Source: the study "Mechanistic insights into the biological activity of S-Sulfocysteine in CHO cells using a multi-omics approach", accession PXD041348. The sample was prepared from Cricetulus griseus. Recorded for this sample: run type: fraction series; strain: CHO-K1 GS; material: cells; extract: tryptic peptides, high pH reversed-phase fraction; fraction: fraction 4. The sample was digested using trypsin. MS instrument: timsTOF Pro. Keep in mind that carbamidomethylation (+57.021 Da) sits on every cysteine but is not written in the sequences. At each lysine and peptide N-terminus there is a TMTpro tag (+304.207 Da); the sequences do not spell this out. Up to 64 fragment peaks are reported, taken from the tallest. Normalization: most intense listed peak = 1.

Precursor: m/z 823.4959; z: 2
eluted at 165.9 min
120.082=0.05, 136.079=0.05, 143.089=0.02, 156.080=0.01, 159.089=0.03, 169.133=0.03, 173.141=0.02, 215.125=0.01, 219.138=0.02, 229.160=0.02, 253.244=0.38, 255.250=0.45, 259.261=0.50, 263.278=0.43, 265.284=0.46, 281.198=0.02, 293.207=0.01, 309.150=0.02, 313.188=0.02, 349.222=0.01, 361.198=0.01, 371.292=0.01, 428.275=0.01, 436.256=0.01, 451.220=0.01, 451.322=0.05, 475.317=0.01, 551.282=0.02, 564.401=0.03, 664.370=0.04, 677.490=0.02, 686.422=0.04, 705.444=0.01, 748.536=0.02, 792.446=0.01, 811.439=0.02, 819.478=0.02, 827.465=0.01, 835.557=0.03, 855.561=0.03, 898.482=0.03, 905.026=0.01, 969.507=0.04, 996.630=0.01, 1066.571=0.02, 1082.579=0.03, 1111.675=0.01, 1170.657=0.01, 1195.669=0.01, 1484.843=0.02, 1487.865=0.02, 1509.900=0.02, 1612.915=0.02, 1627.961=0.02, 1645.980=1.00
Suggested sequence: MDLFSALIK, probability 0.90
Modifications: only the fixed ones; Chemical formula: C64[13C]14H130N12[15N]4O19S; Precursor mass error: +0.2 ppm; Share of listed intensity explained: 33%; Backbone bonds with an ion: 8 of 8; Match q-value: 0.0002; Observed mass: 1644.977 Da; Residues whose order the peaks leave open: none
Fragment annotation: y1 = 451.322, y2 = 564.401, y3 = 677.490, y4 = 748.536, y5 = 835.557, b1 = 436.256, b2 = 551.282, b3 = 664.370, b4 = 811.439, b5 = 898.482, b6 = 969.507, b7 = 1082.579, b8 = 1195.669, prec = 1645.980, imm(F) = 120.082